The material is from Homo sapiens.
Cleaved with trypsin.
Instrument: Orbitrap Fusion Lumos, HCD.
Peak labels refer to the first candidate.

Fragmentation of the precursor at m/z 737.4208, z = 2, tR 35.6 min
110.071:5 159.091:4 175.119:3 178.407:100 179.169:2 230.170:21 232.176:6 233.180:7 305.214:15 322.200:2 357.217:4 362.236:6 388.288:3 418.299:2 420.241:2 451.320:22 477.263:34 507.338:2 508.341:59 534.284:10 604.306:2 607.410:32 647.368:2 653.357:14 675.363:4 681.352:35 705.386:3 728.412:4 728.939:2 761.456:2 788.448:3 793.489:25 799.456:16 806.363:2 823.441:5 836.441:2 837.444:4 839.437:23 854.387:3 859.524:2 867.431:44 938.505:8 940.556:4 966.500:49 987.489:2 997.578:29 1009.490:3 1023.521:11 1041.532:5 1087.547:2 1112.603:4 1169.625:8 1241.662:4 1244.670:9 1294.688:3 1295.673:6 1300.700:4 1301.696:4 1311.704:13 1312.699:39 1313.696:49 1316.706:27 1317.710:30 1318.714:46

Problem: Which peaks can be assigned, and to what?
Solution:
y1 +K[TMTpro]	451.320
y2 +G	508.341
y3 +V	607.410
y4 +W	793.489
y5 +F	940.556
y6 +G	997.578
y7 +D	1112.603
b1 +[TMTpro]-G	362.236
b2 +D	477.263
b3 +G	534.284
b4 +F	681.352
b5 +W	867.431
b6 +V	966.500
b7 +G	1023.521
a4	653.357
a5	839.437
a6	938.505
precursor-H2O²⁺	728.412
imm W	159.091
intact tag	305.214

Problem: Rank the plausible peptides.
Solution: {"[TMTpro]-GDGFWVGK[TMTpro]": 0.99}

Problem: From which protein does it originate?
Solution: Isoform 5 of Ubiquitin carboxyl-terminal hydrolase 48 (USP48, Q86UV5-5), residues 127 to 134.

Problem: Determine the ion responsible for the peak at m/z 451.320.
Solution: The m/z 451.320 peak is y1, meaning the last residue (K), charge 1+.

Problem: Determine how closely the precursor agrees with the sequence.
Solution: With a calculated m/z of 737.4209, the error comes to -0.2 ppm.

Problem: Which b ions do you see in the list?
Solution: b1, b2, b3, b4, b5, b6 and b7.